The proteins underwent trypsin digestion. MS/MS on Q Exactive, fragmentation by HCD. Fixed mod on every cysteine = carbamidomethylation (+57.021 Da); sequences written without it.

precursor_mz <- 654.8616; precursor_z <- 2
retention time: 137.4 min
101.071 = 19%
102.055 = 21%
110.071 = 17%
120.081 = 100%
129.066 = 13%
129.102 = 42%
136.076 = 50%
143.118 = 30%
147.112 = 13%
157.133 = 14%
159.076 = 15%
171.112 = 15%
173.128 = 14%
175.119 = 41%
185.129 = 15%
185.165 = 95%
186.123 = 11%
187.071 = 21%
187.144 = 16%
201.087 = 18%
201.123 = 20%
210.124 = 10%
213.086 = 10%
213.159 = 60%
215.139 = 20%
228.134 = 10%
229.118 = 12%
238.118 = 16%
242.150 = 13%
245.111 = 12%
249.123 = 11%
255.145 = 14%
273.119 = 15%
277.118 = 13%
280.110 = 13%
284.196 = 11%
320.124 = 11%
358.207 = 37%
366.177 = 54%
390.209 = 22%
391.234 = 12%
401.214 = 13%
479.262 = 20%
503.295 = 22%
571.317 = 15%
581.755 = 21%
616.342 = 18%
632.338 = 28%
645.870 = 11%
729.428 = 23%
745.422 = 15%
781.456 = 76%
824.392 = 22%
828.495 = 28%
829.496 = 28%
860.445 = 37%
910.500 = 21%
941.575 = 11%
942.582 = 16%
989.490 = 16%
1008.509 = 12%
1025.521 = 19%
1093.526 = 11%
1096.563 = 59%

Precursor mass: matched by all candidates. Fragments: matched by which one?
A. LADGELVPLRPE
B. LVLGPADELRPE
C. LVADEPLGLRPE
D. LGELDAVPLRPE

The peptide is LVADEPLGLRPE (C). Matched b and y ions stand at 3 for A, 4 for B, 10 for C and 5 for D.

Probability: 0.99
Peak annotations:
245.111	y2
401.214	y3
571.317	y5
781.456	y7
391.234	y7++
910.500	y8
1025.521	y9
1096.563	y10
213.159	b2
284.196	b3
185.165	a2
102.055	immonium E